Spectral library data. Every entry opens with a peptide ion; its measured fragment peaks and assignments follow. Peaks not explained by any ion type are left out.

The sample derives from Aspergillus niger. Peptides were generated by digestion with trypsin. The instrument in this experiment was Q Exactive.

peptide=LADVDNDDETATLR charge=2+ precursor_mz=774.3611
157.133: 554 <a2>
175.119: 324 <y1>
185.128: 769 <b2>
288.202: 124 <y2>
300.154: 999 <b3>
372.224: 47 <y3-NH3>
389.249: 155 <y3>
460.286: 203 <y4>
561.333: 327 <y5>
672.363: 48 <y6-H2O>
690.374: 543 <y6>
805.403: 470 <y7>
920.431: 298 <y8>
1017.449: 119 <y9-NH3>
1034.473: 476 <y9>
1132.479: 196 <y10-NH3>
1149.498: 691 <y10>
1248.566: 159 <y11>
1363.604: 185 <y12>
Confidence: 99%

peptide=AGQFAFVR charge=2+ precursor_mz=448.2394
72.081: 326 <V immonium>
84.045: 350 <Q-NH3 immonium>
101.071: 999 <a2>
112.087: 39 <R-NH3 immonium>
120.081: 666 <F immonium>
129.065: 403 <b2>
158.092: 79 <y1-NH3>
175.118: 493 <y1>
229.129: 37 <a3>
257.124: 130 <b3>
257.160: 161 <y2-NH3>
274.186: 186 <y2>
366.180: 78 <FAF internal>
404.229: 71 <y3-NH3>
421.254: 299 <y3>
475.265: 37 <y4-NH3>
492.291: 534 <y4>
639.359: 362 <y5>
Confidence: 99%